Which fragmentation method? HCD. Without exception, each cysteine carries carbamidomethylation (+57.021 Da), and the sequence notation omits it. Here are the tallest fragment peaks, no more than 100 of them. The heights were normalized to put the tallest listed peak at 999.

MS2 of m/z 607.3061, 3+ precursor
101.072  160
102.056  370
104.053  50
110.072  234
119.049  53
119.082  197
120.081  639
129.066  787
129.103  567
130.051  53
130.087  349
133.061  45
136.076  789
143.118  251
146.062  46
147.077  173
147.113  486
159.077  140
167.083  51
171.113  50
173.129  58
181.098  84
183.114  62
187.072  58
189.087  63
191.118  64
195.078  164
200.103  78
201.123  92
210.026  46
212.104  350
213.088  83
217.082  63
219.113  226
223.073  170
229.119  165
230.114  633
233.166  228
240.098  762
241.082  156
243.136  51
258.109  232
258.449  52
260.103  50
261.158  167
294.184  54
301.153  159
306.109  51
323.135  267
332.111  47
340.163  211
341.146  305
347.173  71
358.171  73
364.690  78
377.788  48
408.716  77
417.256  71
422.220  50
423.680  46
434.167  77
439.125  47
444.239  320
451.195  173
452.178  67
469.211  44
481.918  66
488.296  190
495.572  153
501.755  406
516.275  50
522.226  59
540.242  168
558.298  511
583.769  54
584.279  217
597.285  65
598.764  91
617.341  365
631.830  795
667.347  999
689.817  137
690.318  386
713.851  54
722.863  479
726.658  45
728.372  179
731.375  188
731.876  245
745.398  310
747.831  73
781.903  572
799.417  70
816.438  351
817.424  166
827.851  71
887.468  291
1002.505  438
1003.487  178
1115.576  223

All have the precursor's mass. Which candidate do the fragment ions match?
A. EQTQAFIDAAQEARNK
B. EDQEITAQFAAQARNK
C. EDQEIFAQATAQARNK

A

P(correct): 99%
Fragment annotation: 147.113 -> y1+, 261.158 -> y2+, 417.256 -> y3+, 488.296 -> y4+, 617.341 -> y5+, 745.398 -> y6+, 816.438 -> y7+, 408.716 -> y7++, 887.468 -> y8+, 444.239 -> y8++, 1002.505 -> y9+, 501.755 -> y9++, 1115.576 -> y10+, 558.298 -> y10++, 631.830 -> y11++, 667.347 -> y12++, 731.375 -> y13++, 781.903 -> y14++, 258.109 -> b2+, 129.103 -> y1-H2O+, 130.087 -> y1-NH3+, 728.372 -> y6-NH3+, 364.690 -> y6-NH3++, 799.417 -> y7-NH3+, 722.863 -> y13-NH3++, 240.098 -> b2-H2O+, 241.082 -> b2-NH3+, 341.146 -> b3-H2O+, 469.211 -> b4-H2O+, 540.242 -> b5-H2O+, 102.056 -> a1+, 230.114 -> a2+, 159.077 -> int. DA-CO, 187.072 -> int. DA, 191.118 -> int. AF-CO, 200.103 -> int. QA, 201.123 -> int. ID-CO, 219.113 -> int. AF, 229.119 -> int. ID, 301.153 -> int. TQA, 340.163 -> int. QTQ-H2O, 347.173 -> int. QAF, 358.171 -> int. QTQ, 101.072 -> imm Q, 120.081 -> imm F, 731.876 -> y13++ iso1